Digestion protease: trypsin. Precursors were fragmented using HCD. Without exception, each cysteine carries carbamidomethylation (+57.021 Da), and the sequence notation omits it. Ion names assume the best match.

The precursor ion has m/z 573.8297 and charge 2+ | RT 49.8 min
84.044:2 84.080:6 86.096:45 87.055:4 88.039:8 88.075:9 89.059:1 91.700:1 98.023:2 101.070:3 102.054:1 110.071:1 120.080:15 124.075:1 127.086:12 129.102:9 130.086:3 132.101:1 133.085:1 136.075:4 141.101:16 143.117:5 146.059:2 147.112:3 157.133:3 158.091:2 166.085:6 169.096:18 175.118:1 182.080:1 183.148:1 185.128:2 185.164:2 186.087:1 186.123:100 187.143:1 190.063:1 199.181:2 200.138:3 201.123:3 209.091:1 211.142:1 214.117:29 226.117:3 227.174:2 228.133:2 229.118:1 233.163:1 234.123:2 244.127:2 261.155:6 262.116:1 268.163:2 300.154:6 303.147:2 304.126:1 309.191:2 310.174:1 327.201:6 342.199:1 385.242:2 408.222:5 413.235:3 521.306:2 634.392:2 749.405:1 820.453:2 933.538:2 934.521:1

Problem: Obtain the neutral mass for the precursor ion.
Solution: Take the m/z, subtract 1.00728, multiply what remains by 2, and you get 1145.645 Da.

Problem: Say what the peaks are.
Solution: 147.112 = y1 +K, 261.155 = y2 +N, 408.222 = y3 +F, 521.306 = y4 +L, 634.392 = y5 +I, 820.453 = y7 +AD, 933.538 = y8 +I, 214.117 = b2 +NV, 327.201 = b3 +I, 129.102 = y1-H2O, 130.086 = y1-NH3, 244.127 = y2-NH3, 309.191 = b3-H2O, 310.174 = b3-NH3, 87.055 = a1, 186.123 = a2, 157.133 = internal IA-CO, 185.128 = internal IA, 199.181 = internal IL-CO, 201.123 = internal DI-CO, 227.174 = internal IL, 229.118 = internal DI, 234.123 = internal FN-CO, 262.116 = internal FN, 300.154 = internal IAD, 342.199 = internal DIL, 413.235 = internal IADI, 84.080 = immonium K-NH3, 86.096 = immonium L/I, 88.039 = immonium D, 120.080 = immonium F

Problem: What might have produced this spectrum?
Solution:
1. NVIADILFNK, 0.99

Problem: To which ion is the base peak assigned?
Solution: m/z 186.123 corresponds to a2, i.e. the first 2 residues (NV), charge 1+, minus CO.

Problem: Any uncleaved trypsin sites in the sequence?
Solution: No.

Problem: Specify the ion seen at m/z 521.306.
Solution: Ion y4 is the peak at m/z 521.306: the last 4 residues (LFNK), charge 1+.

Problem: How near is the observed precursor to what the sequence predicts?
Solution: The calculated m/z equals 573.8295; accordingly, the error equals +0.3 ppm.